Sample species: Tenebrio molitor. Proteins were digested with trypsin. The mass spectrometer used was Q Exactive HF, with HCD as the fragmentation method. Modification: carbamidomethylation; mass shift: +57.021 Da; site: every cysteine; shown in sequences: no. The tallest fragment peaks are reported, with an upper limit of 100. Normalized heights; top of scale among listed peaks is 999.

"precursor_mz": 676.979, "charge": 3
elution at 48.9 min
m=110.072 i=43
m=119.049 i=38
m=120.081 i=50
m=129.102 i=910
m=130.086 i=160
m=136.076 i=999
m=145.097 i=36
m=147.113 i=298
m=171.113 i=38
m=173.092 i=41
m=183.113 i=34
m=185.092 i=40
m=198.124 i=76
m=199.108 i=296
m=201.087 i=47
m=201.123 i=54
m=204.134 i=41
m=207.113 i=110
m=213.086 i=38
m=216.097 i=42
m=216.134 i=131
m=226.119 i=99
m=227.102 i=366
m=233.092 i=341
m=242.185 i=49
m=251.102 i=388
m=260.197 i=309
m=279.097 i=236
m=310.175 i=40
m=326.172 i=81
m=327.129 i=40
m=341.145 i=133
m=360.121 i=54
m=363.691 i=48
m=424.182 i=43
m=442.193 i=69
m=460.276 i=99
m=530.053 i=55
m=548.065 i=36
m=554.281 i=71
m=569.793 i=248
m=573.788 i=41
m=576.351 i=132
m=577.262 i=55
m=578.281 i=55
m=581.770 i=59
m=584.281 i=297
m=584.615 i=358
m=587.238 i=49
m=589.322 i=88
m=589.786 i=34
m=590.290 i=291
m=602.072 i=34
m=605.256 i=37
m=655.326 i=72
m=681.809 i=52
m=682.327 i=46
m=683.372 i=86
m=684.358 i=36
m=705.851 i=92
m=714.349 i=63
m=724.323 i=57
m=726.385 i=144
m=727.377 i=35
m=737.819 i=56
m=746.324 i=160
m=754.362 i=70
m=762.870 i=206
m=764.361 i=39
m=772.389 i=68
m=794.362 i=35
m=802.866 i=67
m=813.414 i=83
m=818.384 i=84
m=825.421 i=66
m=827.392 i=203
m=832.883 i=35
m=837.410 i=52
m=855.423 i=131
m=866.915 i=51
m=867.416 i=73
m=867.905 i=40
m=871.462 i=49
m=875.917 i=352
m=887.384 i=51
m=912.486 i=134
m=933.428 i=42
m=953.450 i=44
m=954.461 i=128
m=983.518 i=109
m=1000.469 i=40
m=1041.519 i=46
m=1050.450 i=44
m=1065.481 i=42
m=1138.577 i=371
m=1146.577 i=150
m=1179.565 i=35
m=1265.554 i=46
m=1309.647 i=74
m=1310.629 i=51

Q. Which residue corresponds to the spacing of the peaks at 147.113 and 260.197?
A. Spacing 113.084 -> leucine or isoleucine (L/I), residue mass 113.084.

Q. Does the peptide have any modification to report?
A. No, none.

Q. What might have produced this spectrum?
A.
  YDPENTYYKEHEAELK (0.99)

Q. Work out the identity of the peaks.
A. y1 = 147.113; y2 = 260.197; y4 = 460.276; y5 = 589.322; y6 = 726.385; y6++ = 363.691; y7 = 855.423; y8 = 983.518; y9 = 1146.577; y9++ = 573.788; y10 = 1309.647; y10++ = 655.326; y11++ = 705.851; y12++ = 762.870; y13++ = 827.392; y14++ = 875.917; y14+++ = 584.281; y15++ = 933.428; b2 = 279.097; y1-H2O = 129.102; y1-NH3 = 130.086; y2-H2O = 242.185; y7-H2O = 837.410; y12-NH3++ = 754.362; y13-H2O++ = 818.384; y14-H2O++ = 866.915; y14-NH3++ = 867.416; a2 = 251.102; PEN internal = 341.145; PENT internal = 442.193; PENTY internal = 605.256; imm(H) = 110.072; imm(Y) = 136.076; y14+++ isotope = 584.615